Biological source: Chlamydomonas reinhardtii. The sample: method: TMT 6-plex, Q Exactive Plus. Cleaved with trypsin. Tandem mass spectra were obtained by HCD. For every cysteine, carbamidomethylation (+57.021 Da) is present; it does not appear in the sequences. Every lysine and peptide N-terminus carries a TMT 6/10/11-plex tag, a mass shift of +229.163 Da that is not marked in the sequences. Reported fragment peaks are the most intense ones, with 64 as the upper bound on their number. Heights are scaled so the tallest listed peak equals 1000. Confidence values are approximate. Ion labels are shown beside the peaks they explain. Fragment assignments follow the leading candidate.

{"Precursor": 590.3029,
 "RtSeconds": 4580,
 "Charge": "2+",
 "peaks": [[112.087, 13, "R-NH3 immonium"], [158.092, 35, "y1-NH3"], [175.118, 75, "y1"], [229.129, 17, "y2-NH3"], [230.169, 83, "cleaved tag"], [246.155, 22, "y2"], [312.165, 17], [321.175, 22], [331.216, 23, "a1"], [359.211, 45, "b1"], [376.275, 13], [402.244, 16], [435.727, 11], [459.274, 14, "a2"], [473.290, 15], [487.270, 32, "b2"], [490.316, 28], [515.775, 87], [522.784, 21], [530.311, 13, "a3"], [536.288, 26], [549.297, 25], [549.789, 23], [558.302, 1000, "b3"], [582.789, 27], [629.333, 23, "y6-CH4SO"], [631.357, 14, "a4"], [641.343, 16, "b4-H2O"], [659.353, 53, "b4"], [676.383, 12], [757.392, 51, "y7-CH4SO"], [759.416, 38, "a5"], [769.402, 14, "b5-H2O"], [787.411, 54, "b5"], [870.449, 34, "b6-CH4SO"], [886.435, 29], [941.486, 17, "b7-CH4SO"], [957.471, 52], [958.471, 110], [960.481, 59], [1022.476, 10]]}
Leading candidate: EQATQM[Oxidation]AR - confident, 99%
Modifications: oxidation on M6
Calculated mass: 1178.5917 Da
Share of listed intensity explained: 74%
Protein: IQ motif and ubiquitin-like domain-containing protein (CHLRE_12g502000v5, A0A2K3D359)
Order not shown by the fragments: none